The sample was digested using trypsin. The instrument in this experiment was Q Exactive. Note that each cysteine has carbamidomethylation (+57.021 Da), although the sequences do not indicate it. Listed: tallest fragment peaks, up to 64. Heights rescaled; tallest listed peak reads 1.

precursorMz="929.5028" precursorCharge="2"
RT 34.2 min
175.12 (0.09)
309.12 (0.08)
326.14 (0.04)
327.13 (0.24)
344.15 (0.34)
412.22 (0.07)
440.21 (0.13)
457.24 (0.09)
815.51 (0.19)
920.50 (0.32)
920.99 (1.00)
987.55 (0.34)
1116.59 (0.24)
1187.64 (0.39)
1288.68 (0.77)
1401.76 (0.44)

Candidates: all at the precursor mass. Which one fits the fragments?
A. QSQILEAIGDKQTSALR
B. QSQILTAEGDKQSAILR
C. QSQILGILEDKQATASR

Choice B, QSQILTAEGDKQSAILR. Matching the b and y ions to the spectrum gives 5 for A, 9 for B and 5 for C.

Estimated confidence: 99%
Fragment annotation: y1 at 175.12; y7 at 815.51; y9 at 987.55; y10 at 1116.59; y11 at 1187.64; y12 at 1288.68; y13 at 1401.76; b3 at 344.15; b4 at 457.24; b3-H2O at 326.14; b3-NH3 at 327.13; b4-NH3 at 440.21; precursor-H2O++ at 920.50; precursor-NH3++ at 920.99